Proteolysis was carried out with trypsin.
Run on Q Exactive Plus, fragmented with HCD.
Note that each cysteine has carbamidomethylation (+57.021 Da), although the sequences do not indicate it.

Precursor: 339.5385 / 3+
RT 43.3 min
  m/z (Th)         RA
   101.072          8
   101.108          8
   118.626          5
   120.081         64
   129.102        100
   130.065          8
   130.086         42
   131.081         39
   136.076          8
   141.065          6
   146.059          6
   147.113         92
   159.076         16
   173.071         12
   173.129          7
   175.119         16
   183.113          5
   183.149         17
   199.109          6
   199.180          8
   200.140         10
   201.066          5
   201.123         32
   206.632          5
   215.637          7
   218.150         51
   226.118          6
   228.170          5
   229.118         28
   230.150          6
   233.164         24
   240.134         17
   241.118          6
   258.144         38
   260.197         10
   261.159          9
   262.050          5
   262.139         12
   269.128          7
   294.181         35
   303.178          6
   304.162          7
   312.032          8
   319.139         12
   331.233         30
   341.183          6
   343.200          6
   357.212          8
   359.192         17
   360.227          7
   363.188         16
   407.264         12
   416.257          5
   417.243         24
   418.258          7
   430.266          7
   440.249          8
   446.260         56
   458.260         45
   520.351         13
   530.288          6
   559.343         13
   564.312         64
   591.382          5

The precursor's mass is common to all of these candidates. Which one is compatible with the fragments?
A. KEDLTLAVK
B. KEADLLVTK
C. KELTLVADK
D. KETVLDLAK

Option: D; peptide: KETVLDLAK. Match counts for b and y ions: 2 for A, 2 for B, 3 for C and 8 for D.

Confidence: high
What each peak is: 101.108 (a1); 129.102 (y1-H2O); 130.086 (y1-NH3); 147.113 (y1); 200.140 (y2-H2O); 201.123 (y2-NH3); 218.150 (y2); 230.150 (a2); 240.134 (b2-H2O); 241.118 (b2-NH3); 258.144 (b2); 331.233 (y3); 341.183 (b3-H2O); 359.192 (b3); 430.266 (a4); 440.249 (b4-H2O); 446.260 (y4); 458.260 (b4); 559.343 (y5)